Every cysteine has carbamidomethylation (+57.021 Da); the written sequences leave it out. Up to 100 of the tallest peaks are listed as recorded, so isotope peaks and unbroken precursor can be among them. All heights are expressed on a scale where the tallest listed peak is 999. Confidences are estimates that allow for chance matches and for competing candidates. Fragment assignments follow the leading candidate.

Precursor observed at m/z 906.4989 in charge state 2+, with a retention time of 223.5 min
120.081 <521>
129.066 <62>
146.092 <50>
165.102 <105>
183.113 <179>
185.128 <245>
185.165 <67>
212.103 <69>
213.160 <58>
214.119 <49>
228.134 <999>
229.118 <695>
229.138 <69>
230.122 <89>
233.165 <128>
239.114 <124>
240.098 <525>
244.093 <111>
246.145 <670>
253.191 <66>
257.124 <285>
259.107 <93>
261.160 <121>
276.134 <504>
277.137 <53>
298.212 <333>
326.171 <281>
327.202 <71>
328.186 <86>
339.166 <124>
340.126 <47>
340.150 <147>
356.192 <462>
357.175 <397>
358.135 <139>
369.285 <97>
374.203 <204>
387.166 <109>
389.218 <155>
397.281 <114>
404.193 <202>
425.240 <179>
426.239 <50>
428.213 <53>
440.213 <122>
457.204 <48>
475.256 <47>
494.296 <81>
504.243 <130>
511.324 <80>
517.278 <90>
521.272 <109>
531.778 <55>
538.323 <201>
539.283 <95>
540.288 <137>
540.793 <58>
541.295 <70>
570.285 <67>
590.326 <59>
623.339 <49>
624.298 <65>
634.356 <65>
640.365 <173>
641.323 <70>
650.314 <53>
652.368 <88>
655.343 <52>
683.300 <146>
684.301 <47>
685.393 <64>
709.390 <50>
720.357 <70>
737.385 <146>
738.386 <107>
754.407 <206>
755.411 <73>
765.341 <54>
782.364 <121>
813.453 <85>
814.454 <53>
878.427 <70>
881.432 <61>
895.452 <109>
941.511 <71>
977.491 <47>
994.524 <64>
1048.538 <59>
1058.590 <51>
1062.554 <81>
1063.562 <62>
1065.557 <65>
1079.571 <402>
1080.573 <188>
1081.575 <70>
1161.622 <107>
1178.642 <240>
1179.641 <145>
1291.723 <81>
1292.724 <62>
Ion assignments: 120.081 immonium F, 185.128 b2, 228.134 y2-H2O, 229.118 y2-NH3, 229.138 y2-H2O isotope, 230.122 y2-NH3 isotope, 246.145 y2, 298.212 b3, 326.171 PLD internal, 327.202 LVN internal, 328.186 LDV internal, 340.126 NEN-H2O internal, 356.192 y3-H2O, 357.175 y3-NH3, 358.135 NEN internal, 369.285 a4, 374.203 y3, 389.218 LFQ internal, 397.281 b4, 404.193 FQQ internal, 425.240 PLDV internal, 440.213 NPLD internal, 457.204 VNEN internal, 475.256 DVLF internal, 494.296 b5-NH3, 504.243 y4-NH3, 511.324 b5, 517.278 LFQQ internal, 521.272 y4, 538.323 PLDVL internal, 623.339 b6-NH3, 634.356 y5, 640.365 b6, 685.393 PLDVLF internal, 737.385 b7-NH3, 738.386 b7-NH3 isotope, 754.407 b7, 755.411 b7 isotope, 1058.590 y9, 1062.554 b10-NH3, 1063.562 b10-NH3 isotope, 1079.571 b10, 1080.573 b10 isotope, 1081.575 b10 2nd isotope, 1161.622 b11-NH3, 1178.642 b11, 1179.641 b11 isotope, 1291.723 b12, 1292.724 b12 isotope
Proposed peptide: LALVNENPLDVLFQQV
How sure: 99%
Modified residues: none; Molecular formula: C83H134N20O25; Calculated monoisotopic mass: 1810.9829 Da; Precursor mass error: +0.2 ppm; Explained intensity: 64%; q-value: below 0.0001

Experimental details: Label-free metaproteomics of stool microbes from healthy volunteers and ulcerative colitis patients, run in parallel with 16S rRNA sequencing, to find proteins differing between the groups. A subset of samples was also enriched with a biotinylated fluorophosphonate probe to profile active serine hydrolases. The sample: organism: human gut microbiota; material: fecal microbes (stool). Protease: trypsin. The spectra come from Orbitrap Fusion, and fragmentation was by HCD.